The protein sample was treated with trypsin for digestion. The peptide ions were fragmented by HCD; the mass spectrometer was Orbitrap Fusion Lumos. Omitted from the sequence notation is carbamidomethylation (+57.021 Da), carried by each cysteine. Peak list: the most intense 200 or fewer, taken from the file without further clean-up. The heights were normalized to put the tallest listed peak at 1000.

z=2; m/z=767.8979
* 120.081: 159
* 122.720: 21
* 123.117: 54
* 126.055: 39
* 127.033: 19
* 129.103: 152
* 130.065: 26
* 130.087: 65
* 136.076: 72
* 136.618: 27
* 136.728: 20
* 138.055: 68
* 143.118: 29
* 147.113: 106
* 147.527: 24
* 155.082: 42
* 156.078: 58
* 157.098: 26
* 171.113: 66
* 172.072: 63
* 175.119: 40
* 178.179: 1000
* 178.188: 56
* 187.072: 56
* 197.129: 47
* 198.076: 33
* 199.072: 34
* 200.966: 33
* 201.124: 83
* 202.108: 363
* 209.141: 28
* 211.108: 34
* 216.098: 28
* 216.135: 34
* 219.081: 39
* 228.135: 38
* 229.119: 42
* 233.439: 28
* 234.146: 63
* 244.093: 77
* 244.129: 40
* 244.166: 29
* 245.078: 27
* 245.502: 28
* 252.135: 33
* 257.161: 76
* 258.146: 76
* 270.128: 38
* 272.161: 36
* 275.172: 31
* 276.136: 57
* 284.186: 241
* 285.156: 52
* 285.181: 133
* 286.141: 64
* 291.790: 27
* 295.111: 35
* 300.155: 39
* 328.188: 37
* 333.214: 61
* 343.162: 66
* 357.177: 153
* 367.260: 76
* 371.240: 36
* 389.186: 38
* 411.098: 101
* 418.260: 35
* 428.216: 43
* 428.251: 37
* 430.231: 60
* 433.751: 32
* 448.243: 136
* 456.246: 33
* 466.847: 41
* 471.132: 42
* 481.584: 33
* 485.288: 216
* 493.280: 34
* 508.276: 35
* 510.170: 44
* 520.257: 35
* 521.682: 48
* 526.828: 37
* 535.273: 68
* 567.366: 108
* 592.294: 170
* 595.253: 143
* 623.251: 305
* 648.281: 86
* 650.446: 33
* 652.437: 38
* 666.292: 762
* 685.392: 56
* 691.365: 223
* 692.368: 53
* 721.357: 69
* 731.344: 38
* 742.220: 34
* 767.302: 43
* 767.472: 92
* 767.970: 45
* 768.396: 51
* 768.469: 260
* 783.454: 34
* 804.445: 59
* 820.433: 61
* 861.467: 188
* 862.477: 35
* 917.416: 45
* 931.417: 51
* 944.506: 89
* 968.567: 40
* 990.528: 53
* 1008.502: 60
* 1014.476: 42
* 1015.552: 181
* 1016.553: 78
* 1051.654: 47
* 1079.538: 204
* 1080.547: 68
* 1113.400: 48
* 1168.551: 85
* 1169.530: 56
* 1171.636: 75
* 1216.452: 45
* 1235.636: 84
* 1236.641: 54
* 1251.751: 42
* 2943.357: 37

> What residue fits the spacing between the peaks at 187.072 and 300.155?
The difference is 113.083, which corresponds to leucine or isoleucine (L/I), residue mass 113.084.

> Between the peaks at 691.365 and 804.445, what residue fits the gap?
Measured gap 113.080 versus residue mass 113.084: a match to leucine or isoleucine (L/I).

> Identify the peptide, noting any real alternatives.
ADIGVAM(ox)GIVGSDVSK
Conf.: confident

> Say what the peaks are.
y1-H2O at 129.10 | y1-NH3 at 130.09 | y1 at 147.11 | b2 at 187.07 | y2-H2O at 216.14 | int. GVA at 228.14 | y2 at 234.15 | int. VGS at 244.13 | a3 at 272.16 | int. DIG at 286.14 | b3 at 300.16 | y3 at 333.21 | b4 at 357.18 | int. AM(ox)GI at 389.19 | a5 at 428.25 | y4-H2O at 430.23 | y4 at 448.24 | b5 at 456.25 | y5 at 535.27 | y6 at 592.29 | y7 at 691.37 | y7 iso1 at 692.37 | b8 at 731.34 | y8 at 804.45 | y9 at 861.47 | y9 iso1 at 862.48 | y10-CH4SO at 944.51 | y10 at 1008.50 | y11 at 1079.54 | y11 iso1 at 1080.55 | y13-CH4SO at 1171.64 | y13 at 1235.64 | y13 iso1 at 1236.64

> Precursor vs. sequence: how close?
Taking 767.8927 as the calculated m/z, the error equals +6.8 ppm.

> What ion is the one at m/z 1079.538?
m/z 1079.538: y11, the last 11 residues (AMGIVGSDVSK), charge 1+.